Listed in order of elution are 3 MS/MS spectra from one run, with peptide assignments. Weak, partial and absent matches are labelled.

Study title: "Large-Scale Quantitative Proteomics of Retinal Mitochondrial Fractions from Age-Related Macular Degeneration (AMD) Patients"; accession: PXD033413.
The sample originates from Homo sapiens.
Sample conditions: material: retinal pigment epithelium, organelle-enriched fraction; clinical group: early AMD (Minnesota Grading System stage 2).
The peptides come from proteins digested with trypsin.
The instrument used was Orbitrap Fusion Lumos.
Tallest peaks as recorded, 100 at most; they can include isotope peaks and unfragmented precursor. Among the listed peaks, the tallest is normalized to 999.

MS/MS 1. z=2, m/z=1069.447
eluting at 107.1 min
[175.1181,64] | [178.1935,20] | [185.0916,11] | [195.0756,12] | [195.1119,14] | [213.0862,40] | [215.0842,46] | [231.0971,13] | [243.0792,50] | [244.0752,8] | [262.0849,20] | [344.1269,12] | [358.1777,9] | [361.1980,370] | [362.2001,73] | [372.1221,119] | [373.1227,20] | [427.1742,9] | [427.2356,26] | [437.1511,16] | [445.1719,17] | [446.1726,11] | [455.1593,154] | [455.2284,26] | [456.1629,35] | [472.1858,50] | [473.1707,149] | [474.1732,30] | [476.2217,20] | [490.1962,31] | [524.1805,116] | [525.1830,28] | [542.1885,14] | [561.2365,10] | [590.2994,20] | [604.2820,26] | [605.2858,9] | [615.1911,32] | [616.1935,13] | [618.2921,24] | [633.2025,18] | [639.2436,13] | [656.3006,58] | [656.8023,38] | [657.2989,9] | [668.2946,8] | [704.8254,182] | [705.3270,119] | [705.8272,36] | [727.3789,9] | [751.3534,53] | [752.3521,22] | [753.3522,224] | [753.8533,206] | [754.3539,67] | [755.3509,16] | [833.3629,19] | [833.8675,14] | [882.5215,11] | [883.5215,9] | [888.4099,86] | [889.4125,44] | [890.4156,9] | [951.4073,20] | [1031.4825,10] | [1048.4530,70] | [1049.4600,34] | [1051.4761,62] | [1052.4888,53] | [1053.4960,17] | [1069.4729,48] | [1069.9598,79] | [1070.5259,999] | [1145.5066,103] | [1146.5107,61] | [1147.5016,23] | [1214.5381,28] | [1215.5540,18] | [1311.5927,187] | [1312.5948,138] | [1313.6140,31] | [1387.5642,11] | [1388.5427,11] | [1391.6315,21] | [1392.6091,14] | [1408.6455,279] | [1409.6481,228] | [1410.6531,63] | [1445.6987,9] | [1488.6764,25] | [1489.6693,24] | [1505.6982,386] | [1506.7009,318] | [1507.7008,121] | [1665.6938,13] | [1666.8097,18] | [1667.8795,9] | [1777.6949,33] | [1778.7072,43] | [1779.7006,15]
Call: C[+39.9949]VETC[+57.0215]PPPYYHFQDWR
Assignment confidence: 75%
Next best: other 25%
Fragment ions: y(1) 175.1181 | y(2) 361.1980 | y(3) 476.2217 | y(4) 604.2820 | y(5) 751.3534 | y(6) 888.4099 | y(7) 1051.4761 | y(8) 1214.5381 | y(9) 1311.5927 | y(9)++ 656.3006 | y(10) 1408.6455 | y(10)++ 704.8254 | y(11) 1505.6982 | y(11)++ 753.3522 | y(12)++ 833.3629 | b(2) 243.0792 | b(3) 372.1221 | b(4) 473.1707 | b(5) 633.2025 | b(14) 1777.6949 | y(11)-NH3 1488.6764 | b(4)-H2O 455.1593 | b(5)-H2O 615.1911 | a(2) 215.0842 | a(3) 344.1269 | a(4) 445.1719 | internal PP 195.1119 | internal ET-H2O 213.0862 | internal ET 231.0971 | internal TC[+57.0215]-H2O 244.0752 | internal TC[+57.0215] 262.0849 | internal PPY 358.1777 | internal PPPY 455.2284 | internal VETC[+57.0215] 490.1962 | internal PPPYY 618.2921 | internal PPPYYH 755.3509 | y(2) M+1 362.2001 | b(3) M+1 373.1227 | b(4)-H2O M+1 456.1629 | b(4) M+1 474.1732 | y(4) M+1 605.2858 | b(5)-H2O M+1 616.1935 | y(9)++ M+1 656.8023 | y(9)++ M+2 657.2989 | y(10)++ M+1 705.3270 | y(10)++ M+2 705.8272 | y(5) M+1 752.3521 | y(11)++ M+1 753.8533 | y(11)++ M+2 754.3539 | y(12)++ M+1 833.8675 | y(6) M+1 889.4125 | y(6) M+2 890.4156 | y(7) M+1 1052.4888 | y(7) M+2 1053.4960 | y(9) M+1 1312.5948 | y(10) M+1 1409.6481 | y(10) M+2 1410.6531 | y(11)-NH3 M+1 1489.6693 | y(11) M+1 1506.7009 | y(11) M+2 1507.7008 | b(14) M+1 1778.7072 | b(14) M+2 1779.7006

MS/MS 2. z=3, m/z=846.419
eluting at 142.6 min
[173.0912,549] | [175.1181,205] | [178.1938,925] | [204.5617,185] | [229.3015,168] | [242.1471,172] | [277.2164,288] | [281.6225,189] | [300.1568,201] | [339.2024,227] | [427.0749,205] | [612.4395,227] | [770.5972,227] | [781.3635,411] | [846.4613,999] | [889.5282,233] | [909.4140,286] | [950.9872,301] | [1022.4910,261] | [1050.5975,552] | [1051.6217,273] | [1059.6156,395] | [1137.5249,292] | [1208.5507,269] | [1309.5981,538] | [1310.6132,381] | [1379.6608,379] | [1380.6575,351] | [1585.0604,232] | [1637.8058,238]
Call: TAVDLESLASQLTADLQEVSGD[-18.0106]HR
Assignment confidence: 25%
Next best: TAVDLESLASQLTADLQEVS[-18.0106]GDHR 5%; other 70%
Fragment ions for the leading candidate: y(1) 175.1181 | y(7) 781.3635 | y(8) 909.4140 | y(9) 1022.4910 | y(10) 1137.5249 | y(11) 1208.5507 | y(12) 1309.5981 | y(15) 1637.8058 | b(2) 173.0912 | internal ADL 300.1568

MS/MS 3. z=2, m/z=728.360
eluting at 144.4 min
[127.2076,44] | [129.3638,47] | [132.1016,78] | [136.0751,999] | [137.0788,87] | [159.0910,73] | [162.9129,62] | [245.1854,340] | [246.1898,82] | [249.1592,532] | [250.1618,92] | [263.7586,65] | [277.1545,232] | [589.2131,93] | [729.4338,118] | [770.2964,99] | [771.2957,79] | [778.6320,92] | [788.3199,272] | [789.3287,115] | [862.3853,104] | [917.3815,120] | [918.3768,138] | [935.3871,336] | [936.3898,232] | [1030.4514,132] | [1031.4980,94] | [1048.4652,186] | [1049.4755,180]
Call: WGTDEAQFIYIL
Assignment confidence: 90%
Bond coverage: 5 of 11 | From protein: Annexin A6 (ANXA6, P08133) | Residues: 192-203 | Taxon: Homo sapiens | Peptide ends: one end was not made by the enzyme
Fragment ions: y(1) 132.1016 | y(2) 245.1854 | b(7) 788.3199 | b(8) 935.3871 | b(9) 1048.4652 | b(8)-H2O 917.3815 | b(9)-H2O 1030.4514 | internal IY-CO 249.1592 | internal IY 277.1545 | imm. Y 136.0751 | imm. W 159.0910 | imm. Y M+1 137.0788 | y(2) M+1 246.1898 | internal IY-CO M+1 250.1618 | b(7) M+1 789.3287 | b(8)-H2O M+1 918.3768 | b(8) M+1 936.3898 | b(9) M+1 1049.4755